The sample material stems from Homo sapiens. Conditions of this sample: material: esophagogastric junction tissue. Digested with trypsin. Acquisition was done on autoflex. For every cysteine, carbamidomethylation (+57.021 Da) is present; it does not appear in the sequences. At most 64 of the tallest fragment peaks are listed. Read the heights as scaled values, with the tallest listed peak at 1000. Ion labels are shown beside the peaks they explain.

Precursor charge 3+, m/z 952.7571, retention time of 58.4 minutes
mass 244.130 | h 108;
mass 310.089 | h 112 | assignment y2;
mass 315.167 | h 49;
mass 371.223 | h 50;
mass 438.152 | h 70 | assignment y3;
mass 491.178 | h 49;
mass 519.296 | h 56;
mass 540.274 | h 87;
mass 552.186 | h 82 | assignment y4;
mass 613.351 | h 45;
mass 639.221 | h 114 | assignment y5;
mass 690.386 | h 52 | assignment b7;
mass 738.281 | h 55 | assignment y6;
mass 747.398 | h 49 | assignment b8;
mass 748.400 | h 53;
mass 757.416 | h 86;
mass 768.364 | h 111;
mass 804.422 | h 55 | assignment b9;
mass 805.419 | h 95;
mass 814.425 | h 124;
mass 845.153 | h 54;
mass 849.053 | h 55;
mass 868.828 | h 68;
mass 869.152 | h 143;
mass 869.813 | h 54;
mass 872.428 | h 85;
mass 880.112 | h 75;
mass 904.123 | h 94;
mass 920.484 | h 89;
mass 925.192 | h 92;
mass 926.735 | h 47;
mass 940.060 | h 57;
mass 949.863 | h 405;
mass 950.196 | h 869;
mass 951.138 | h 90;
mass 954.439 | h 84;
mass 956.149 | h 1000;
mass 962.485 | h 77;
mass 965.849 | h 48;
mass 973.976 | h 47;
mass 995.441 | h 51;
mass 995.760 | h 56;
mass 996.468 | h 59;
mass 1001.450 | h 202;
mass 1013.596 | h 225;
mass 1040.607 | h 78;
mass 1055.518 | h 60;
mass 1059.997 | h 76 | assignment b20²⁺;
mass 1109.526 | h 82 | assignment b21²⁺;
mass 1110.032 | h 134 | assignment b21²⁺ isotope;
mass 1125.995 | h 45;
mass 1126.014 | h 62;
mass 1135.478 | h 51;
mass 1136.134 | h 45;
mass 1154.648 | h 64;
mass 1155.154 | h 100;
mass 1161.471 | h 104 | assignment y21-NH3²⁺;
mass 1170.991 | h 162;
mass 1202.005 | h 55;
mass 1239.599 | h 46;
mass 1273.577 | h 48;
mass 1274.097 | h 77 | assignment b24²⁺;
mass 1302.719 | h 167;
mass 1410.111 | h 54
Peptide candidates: {"FVTAVATGGPDNQVHFEGYQVSNQCM": "fairly confident"}
PTMs: only the fixed ones | Molecular formula: C123H182N34O41S2 | Calculated mass: 2855.2643 Da | Mass error: -5.2 ppm | Explained intensity: 15% | Cleavages seen: 8 of 25 | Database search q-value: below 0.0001 | Organism: Homo sapiens | Observed mass: 2855.249 Da | Termini: one end was not made by the enzyme | Order taken from the database: F1-T7, P10-Q20, C25-M26